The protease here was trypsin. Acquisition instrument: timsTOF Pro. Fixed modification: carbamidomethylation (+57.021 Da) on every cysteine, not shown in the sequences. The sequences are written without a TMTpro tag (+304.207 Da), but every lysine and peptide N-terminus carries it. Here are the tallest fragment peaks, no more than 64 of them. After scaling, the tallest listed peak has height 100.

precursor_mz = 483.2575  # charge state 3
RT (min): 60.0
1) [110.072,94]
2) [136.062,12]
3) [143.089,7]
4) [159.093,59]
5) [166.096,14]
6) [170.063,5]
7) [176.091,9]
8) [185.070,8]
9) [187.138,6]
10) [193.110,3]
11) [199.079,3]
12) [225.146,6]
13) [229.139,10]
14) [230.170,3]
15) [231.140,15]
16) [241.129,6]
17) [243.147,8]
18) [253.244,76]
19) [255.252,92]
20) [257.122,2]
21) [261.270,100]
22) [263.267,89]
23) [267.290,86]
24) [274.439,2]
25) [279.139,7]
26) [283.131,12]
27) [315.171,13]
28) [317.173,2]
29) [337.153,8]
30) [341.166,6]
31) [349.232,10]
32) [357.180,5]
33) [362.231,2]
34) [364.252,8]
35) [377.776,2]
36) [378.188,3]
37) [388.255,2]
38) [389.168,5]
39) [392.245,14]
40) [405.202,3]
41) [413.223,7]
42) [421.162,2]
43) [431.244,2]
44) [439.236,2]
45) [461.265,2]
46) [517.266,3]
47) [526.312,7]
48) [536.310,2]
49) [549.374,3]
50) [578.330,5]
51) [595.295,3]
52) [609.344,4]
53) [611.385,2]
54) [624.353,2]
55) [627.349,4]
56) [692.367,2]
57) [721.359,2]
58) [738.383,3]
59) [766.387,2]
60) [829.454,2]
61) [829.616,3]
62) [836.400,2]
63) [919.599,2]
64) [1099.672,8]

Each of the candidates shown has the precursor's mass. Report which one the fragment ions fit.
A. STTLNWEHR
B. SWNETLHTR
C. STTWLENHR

Option B.

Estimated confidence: high, 99%
Fragment annotation:
110.072  imm H
159.093  imm W
392.245  b(1)
364.252  a(1)
526.312  y(4)
413.223  y(3)
578.330  b(2)
609.344  y(5)-H2O
627.349  y(5)
738.383  y(6)-H2O
692.367  b(3)